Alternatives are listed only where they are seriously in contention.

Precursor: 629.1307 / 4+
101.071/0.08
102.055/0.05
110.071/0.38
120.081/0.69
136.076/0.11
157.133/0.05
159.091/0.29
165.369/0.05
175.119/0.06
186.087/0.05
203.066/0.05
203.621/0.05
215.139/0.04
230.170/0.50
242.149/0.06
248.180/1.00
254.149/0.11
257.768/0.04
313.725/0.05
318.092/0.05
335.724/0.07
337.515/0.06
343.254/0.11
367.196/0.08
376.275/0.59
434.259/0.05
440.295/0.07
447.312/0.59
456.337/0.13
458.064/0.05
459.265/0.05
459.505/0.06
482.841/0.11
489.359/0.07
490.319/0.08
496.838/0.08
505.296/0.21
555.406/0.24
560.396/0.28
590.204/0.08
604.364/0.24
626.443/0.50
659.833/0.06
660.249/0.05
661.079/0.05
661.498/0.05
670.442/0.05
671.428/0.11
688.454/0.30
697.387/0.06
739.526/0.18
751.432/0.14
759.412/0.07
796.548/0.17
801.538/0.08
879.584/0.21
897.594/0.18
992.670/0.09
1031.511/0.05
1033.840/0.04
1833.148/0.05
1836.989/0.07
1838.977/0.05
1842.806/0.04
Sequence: [+229.1629]-LLVALGTLISDDSNAIQLAK[+229.1629] (confidence 99%)
Modifications: a TMT 6/10/11-plex tag on the N-terminus and a TMT 6/10/11-plex tag on K20 | Calculated monoisotopic mass: 2512.4882 Da | Matched intensity: 47% | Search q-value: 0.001 | Protein: Phospholipase A-2-activating protein (Plaa, P27612) | Location: 744-763 | Protein's organism: Mus musculus | Neutral mass: 2512.494 Da | Order not shown by the fragments: L8-A15
Annotation: 376.275 = y(1), 447.312 = y(2), 230.170 = intact tag, 626.443 = b(4), 688.454 = y(4), 560.396 = y(3), 555.406 = b(3), 879.584 = b(7)-H2O, 739.526 = b(5), 897.594 = b(7), 796.548 = b(6), 456.337 = b(2), 343.254 = b(1), 671.428 = y(4)-NH3, 992.670 = b(8)-H2O, 801.538 = y(5), 101.071 = immonium Q, 242.149 = internal ALG, 670.442 = y(4)-H2O, 318.092 = internal SDD

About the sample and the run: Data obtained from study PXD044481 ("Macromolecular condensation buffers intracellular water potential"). The biological material was derived from Mus musculus. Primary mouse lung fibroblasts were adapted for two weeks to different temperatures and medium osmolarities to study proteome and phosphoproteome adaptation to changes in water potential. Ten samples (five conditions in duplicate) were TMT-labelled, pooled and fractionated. Sample details: material: primary lung fibroblasts; tmt channels: control, hypoosmotic, hyperosmotic, low temperature, high temperature (duplicates) mixed in one run. For digestion, trypsin was used. The instrument in this experiment was Q Exactive; ions were fragmented by HCD.